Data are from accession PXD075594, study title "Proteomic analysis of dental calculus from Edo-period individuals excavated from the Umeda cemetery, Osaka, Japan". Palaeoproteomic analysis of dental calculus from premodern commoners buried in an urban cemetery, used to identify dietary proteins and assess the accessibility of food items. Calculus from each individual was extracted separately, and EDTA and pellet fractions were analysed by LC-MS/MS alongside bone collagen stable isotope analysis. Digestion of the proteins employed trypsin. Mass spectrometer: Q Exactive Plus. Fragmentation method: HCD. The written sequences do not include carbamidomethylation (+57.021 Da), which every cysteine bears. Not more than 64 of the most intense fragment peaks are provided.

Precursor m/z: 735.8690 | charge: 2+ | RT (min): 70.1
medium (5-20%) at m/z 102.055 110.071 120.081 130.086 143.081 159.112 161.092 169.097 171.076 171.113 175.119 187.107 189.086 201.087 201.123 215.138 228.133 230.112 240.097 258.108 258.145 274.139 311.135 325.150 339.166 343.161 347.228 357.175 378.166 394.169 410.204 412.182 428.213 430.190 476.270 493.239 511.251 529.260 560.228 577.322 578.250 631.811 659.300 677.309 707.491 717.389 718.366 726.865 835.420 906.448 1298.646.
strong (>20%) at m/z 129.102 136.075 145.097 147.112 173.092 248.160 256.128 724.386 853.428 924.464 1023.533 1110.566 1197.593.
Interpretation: TATSSVAEFTEVTK 99%
Modifications: none
Molecular formula: C63H103N15O25
Mass error: -1.0 ppm
Matched intensity: 76%
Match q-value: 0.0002
Residues the ladder does not order: T1-A2
Fragment assignments: 147.112: y1, 248.160: y2, 347.228: y3, 476.270: y4, 577.322: y5, 724.386: y6, 853.428: y7, 924.464: y8, 1023.533: y9, 1110.566: y10, 1197.593: y11, 1298.646: y12, 173.092: b2, 274.139: b3, 129.102: y1-H2O, 130.086: y1-NH3, 835.420: y7-H2O, 906.448: y8-H2O, 256.128: b3-H2O, 343.161: b4-H2O, 430.190: b5-H2O, 529.260: b6-H2O, 145.097: a2, 726.865: precursor-H2O++, 159.112: internal SV-CO, 161.092: internal TS-CO, 169.097: internal SV-H2O, 171.076: internal TS-H2O, 171.113: internal VA, 187.107: internal SV, 189.086: internal TS, 201.087: internal AE, 201.123: internal VT, 258.145: internal SVA, 378.166: internal EFT, 102.055: immonium E, 120.081: immonium F